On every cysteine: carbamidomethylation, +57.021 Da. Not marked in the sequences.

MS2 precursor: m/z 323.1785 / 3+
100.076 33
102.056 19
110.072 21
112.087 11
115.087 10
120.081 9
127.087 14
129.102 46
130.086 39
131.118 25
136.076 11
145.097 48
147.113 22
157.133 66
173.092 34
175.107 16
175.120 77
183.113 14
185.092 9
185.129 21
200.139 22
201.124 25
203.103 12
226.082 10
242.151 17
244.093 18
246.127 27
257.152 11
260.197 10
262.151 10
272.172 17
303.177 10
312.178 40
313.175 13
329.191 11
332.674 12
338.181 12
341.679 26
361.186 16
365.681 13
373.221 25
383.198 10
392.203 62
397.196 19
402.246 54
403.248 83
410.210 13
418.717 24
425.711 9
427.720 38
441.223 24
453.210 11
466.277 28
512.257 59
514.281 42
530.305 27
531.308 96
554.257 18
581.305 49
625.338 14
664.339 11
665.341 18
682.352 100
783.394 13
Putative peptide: LATTDRYK
Confidence: 0.99
Next best: n/a
Elemental formula: C42H70N12O14; Intensity explained: 34%; Bond coverage: 6 of 7; Taxon: Burkholderia thailandensis; Measured neutral mass: 966.514 Da; Stretches of unproven order: R6-Y7
Interpreted peaks:
100.076 33 ?
102.056 19 ?
110.072 21 ?
112.087 11 imm. R-NH3
115.087 10 ?
120.081 9 ?
127.087 14 ?
129.102 46 y_1-H2O
130.086 39 y_1-NH3
131.118 25 ?
136.076 11 imm. Y
145.097 48 ?
147.113 22 y_1
157.133 66 a_2
173.092 34 ?
175.107 16 ?
175.120 77 ?
183.113 14 ?
185.092 9 ?
185.129 21 b_2
200.139 22 ?
201.124 25 ?
203.103 12 ?
226.082 10 ?
242.151 17 ?
244.093 18 ?
246.127 27 ?
257.152 11 ?
260.197 10 ?
262.151 10 ?
272.172 17 ?
303.177 10 ?
312.178 40 ?
313.175 13 ?
329.191 11 ?
332.674 12 y_5-H2O^2
338.181 12 ?
341.679 26 y_5^2
361.186 16 ?
365.681 13 ?
373.221 25 ?
383.198 10 y_6-H2O^2
392.203 62 y_6^2
397.196 19 ?
402.246 54 ?
403.248 83 ?
410.210 13 ?
418.717 24 y_7-H2O^2
425.711 9 ?
427.720 38 y_7^2
441.223 24 ?
453.210 11 ?
466.277 28 y_3
512.257 59 ?
514.281 42 ?
530.305 27 ?
531.308 96 ?
554.257 18 ?
581.305 49 y_4
625.338 14 ?
664.339 11 y_5-H2O
665.341 18 ?
682.352 100 y_5
783.394 13 y_6

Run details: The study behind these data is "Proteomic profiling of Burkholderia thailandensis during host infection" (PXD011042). Organisms in this study: Homo sapiens and Burkholderia thailandensis. Sample conditions: extract: total lysate (input); fraction: gel band 9. Digestion of the proteins employed trypsin. Instrument used: Q Exactive.